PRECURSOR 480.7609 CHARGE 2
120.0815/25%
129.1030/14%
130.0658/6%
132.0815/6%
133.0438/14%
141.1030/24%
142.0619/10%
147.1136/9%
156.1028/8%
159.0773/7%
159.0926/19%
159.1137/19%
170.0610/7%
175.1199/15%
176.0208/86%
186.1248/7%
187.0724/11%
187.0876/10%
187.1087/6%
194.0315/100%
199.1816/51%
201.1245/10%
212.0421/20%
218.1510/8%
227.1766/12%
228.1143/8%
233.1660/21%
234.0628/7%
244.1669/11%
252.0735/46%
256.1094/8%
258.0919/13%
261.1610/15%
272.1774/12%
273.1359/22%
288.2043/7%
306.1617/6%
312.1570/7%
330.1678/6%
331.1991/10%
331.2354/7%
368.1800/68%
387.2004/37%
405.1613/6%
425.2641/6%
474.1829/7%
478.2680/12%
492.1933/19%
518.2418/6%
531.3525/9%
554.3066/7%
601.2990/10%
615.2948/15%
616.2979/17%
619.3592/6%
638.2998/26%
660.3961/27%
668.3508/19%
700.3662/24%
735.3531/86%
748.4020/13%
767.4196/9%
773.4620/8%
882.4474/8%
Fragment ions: 120.0815 immonium F | 175.1199 y1 | 233.1660 a2 | 261.1610 b2 | 387.2004 y3 | 601.2990 y5 | 700.3662 y6
Proposed peptide: LFVVDPDR
Reliability: highly likely, 90%
Next best: nothing close
Mods: none | Protein match: histidine kinase (KsCSTR_36060, A0A6G7GTZ7) | Measured neutral mass: 959.507 Da
Further peaks fit a co-eluting peptide: LLPC(cam)FSPK/2 at m/z 481.26, with 147.1136 y1 | 227.1766 b2 | 244.1669 y2 | 331.1991 y3 | 478.2680 y4 | 638.2998 y5 | 735.3531 y6

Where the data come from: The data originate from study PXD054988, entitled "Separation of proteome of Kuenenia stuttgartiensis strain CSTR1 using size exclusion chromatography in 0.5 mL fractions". This one is from Candidatus Kuenenia stuttgartensis. Conditions of this sample: run type: fraction series; strain: CSTR1; material: cell extract; extract: size exclusion fraction F4 (0.5 mL); fraction: F4. Proteolysis was carried out with trypsin. The measurements used Orbitrap Fusion as the mass spectrometer and HCD for fragmentation.